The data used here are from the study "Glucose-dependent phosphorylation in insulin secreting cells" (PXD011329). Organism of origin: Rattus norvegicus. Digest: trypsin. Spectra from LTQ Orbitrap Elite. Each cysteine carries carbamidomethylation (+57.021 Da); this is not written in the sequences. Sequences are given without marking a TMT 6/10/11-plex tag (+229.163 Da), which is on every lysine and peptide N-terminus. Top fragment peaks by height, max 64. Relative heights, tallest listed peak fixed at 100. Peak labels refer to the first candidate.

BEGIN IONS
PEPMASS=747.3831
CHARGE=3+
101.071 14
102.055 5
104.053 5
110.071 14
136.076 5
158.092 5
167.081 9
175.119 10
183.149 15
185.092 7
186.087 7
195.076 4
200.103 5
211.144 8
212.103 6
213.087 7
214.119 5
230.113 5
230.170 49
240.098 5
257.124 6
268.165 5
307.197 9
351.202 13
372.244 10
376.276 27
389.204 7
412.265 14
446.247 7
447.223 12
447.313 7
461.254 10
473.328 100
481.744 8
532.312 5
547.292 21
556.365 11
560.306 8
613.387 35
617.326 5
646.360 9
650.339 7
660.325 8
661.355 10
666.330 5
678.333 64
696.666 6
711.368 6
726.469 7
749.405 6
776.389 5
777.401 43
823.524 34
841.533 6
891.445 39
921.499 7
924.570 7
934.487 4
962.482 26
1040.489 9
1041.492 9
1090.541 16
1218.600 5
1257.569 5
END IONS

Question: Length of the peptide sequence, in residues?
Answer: Residue count: 16.

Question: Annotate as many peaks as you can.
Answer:
- 376.276: y1 +K
- 473.328: y2 +P
- 711.368: y4 +GT[Phospho]
- 921.499: y6 +PL
- 461.254: y6(2+)
- 446.247: b2 +SE
- 547.292: b3 +T
- 678.333: b4 +M
- 777.401: b5 +V
- 891.445: b6 +N
- 962.482: b7 +A
- 1090.541: b8 +Q
- 1218.600: b9 +Q
- 556.365: y3-H3PO4
- 613.387: y4-H3PO4
- 307.197: y4-H3PO4(2+)
- 726.469: y5-H3PO4
- 823.524: y6-H3PO4
- 412.265: y6-H3PO4(2+)
- 924.570: y7-H3PO4
- 660.325: b4-H2O
- 650.339: a4
- 749.405: a5
- 934.487: a7
- 158.092: int(NA-CO)
- 183.149: int(PL-CO)
- 186.087: int(NA)
- 200.103: int(AQ)
- 211.144: int(PL)
- 212.103: int(QT-H2O)
- 214.119: int(VN)
- 230.113: int(QT)
- 257.124: int(QQ)
- 268.165: int(PLG)
- 101.071: immonium Q
- 102.055: immonium E
- 104.053: immonium M
- 230.170: whole tag

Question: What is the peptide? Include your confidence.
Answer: SETMVNAQQTPLGT[Phospho]PK, 0.99

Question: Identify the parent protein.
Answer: Paralemmin-1 (Palm, Q920Q0), residues 132 to 147.

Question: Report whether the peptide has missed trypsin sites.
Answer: Zero missed sites.